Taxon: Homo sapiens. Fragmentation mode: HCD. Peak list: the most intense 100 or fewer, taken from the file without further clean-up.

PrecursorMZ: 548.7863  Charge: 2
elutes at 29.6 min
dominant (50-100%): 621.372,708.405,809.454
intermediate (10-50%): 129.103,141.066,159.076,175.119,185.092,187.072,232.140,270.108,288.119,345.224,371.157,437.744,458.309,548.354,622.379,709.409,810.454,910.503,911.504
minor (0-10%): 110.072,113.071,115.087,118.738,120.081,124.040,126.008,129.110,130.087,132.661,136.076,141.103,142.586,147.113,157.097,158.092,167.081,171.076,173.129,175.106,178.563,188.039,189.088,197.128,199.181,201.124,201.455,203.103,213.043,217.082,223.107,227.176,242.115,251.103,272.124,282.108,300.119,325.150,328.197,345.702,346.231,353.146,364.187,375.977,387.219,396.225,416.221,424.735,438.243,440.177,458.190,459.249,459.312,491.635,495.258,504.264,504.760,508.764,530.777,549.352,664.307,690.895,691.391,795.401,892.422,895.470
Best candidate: ADTTSYLIGR
Confidence: confident
Chemical formula: C47H77N13O17 | Theoretical neutral mass: 1095.5560 Da | Precursor mass error: +1.8 ppm | Matched intensity: 73% | Cleavages seen: 8 of 9 | Protein match: Prolow-density lipoprotein receptor-related protein 1 (LRP1, Q07954) | Residues: 576-585 | Protein's organism: Homo sapiens | Observed mass: 1095.558 Da
Peak identities: 136.076 [immonium Y] | 158.092 [y1-NH3] | 159.076 [a2] | 171.076 [int(TS-H2O)] | 175.106 [int(TT-CO)] | 175.119 [y1] | 185.092 [int(TT-H2O)] | 187.072 [b2] | 189.088 [int(TS)] | 199.181 [int(LI-CO)] | 203.103 [int(TT)] | 217.082 [int(DT)] | 223.107 [int(SY-CO)] | 227.176 [int(LI)] | 232.140 [y2] | 251.103 [int(SY)] | 270.108 [b3-H2O] | 288.119 [b3] | 328.197 [y3-NH3] | 345.224 [y3] | 345.702 [y6-H2O++] | 346.231 [y3 isotope] | 364.187 [int(SYL)] | 371.157 [b4-H2O] | 396.225 [y7-H2O++] | 458.190 [b5-H2O] | 458.309 [y4] | 459.312 [y4 isotope] | 504.264 [y9-H2O++] | 621.372 [y5] | 622.379 [y5 isotope] | 708.405 [y6] | 709.409 [y6 isotope] | 809.454 [y7] | 810.454 [y7 isotope] | 910.503 [y8] | 911.504 [y8 isotope]